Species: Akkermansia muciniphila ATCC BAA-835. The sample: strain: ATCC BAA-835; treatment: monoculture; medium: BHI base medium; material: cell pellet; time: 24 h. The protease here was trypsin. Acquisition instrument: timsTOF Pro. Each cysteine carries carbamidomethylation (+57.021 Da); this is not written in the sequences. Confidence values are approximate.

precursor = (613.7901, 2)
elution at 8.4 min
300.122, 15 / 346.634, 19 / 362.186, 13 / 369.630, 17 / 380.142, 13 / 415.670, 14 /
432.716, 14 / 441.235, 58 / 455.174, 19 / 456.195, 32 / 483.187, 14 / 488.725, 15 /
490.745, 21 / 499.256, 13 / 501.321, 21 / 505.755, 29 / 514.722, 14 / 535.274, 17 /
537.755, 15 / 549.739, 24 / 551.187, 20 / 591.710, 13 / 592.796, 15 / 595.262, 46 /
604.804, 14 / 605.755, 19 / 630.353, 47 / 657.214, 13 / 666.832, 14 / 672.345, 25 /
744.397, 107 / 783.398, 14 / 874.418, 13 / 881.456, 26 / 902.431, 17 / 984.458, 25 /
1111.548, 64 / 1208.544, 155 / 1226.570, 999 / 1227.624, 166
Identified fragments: y5 = 501.321 | y6 = 630.353 | y7 = 744.397 | y8 = 881.456 | y8^2 = 441.235 | y9^2 = 505.755 | y10 = 1111.548 | b4 = 483.187 | y8-NH3^2 = 432.716 | parent = 1226.570
Interpretation: N(+0.98)TEHNEAAALR - almost certain
PTMs: deamidation on N1; Elemental formula: C49H79N17O20; Monoisotopic mass: 1225.5687 Da; Bond coverage: 6 of 10; Source protein: DUF488 domain-containing protein (Amuc_0089, B2ULP0); Protein's organism: Akkermansia muciniphila; Residues whose order the peaks leave open: A7-R11